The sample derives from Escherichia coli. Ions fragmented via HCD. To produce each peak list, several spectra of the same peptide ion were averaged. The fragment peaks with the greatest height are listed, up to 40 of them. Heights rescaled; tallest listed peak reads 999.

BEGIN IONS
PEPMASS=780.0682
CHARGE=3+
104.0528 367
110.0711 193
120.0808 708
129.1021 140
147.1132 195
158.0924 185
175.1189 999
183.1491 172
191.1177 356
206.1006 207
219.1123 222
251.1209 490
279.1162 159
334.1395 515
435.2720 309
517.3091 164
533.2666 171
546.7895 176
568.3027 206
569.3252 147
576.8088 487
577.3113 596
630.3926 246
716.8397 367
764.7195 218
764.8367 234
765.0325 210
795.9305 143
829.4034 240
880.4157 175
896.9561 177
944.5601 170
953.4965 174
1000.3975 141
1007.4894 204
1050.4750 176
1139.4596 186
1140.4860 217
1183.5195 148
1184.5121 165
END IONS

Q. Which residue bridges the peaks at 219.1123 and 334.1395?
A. The gap equals 115.0272 and corresponds to aspartate (D), which has a residue mass of 115.0269.

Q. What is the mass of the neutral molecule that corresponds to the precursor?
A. Result 2337.183 Da; calc: (m/z − 1.00728) × 3.

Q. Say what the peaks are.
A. {"y1": 175.1189, "y5": 517.3091, "y6": 630.3926, "y9": 944.5601, "y15²⁺": 795.9305, "y17²⁺": 896.9561, "y18²⁺": 953.4965, "b2": 219.1123, "b3": 334.1395, "b11": 1184.5121, "y1-NH3": 158.0924, "a2": 191.1177, "Imm-F": 120.0808}

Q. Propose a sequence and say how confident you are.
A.
- AFDVLSDDDALPLNSLLAAISR plus a sodium ion in place of a proton (+21.982 Da), site not determined 99%

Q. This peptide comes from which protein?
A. DNA-binding transcriptional dual regulator ModE (modE, P0A9G8), residues 99 to 120.

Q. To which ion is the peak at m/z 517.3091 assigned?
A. mz=517.3091; ion=y5; description=the last 5 residues (AAISR), charge 1+

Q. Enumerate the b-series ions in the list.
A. b2, b3 and b11.

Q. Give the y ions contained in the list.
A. y1, y5, y6, y9, y15, y17 and y18.